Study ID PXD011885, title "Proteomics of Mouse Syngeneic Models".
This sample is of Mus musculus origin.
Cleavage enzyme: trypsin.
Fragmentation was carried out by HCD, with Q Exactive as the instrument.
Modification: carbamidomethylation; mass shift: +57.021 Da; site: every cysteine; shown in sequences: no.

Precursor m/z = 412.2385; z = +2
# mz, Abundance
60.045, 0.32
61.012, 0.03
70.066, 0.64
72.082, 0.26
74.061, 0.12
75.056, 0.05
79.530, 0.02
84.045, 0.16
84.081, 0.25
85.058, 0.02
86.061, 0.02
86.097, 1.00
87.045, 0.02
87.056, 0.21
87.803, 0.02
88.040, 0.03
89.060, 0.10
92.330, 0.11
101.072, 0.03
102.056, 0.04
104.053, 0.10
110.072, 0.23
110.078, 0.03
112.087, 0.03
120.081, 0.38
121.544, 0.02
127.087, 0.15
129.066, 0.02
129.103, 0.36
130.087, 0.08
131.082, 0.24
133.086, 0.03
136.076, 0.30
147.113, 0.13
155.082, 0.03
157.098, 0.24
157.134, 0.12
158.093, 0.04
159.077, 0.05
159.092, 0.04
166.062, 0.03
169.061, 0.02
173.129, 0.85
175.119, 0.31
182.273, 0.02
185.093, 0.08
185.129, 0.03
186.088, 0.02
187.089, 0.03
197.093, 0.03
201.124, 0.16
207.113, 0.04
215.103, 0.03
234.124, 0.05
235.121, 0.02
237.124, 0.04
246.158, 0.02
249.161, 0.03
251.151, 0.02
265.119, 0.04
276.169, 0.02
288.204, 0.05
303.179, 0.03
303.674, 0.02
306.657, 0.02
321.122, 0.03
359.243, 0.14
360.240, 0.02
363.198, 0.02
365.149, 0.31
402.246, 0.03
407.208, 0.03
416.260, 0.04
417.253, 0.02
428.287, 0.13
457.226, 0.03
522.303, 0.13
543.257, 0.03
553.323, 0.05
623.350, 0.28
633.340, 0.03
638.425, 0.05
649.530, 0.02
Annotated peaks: 60.045 (a1), 74.061 (immonium T), 86.097 (immonium L/I), 112.087 (immonium R-17), 136.076 (immonium Y), 158.093 (y1-17), 173.129 (a2), 175.119 (y1), 201.124 (b2), 246.158 (y2), 303.179 (y5-18^2+), 359.243 (y3), 522.303 (y4), 623.350 (y5)
First choice: SLTYLAR
Confidence: 0.95
Molecular formula: C37H62N10O11
Theoretical neutral mass: 822.4600 Da
Matched intensity: 39%
Backbone bonds with an ion: 5 of 6
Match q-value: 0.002
Protein: Protein-tyrosine sulfotransferase 1 (Tpst1, O70281)
Taxon: Mus musculus
Residues whose order the peaks leave open: S1-L2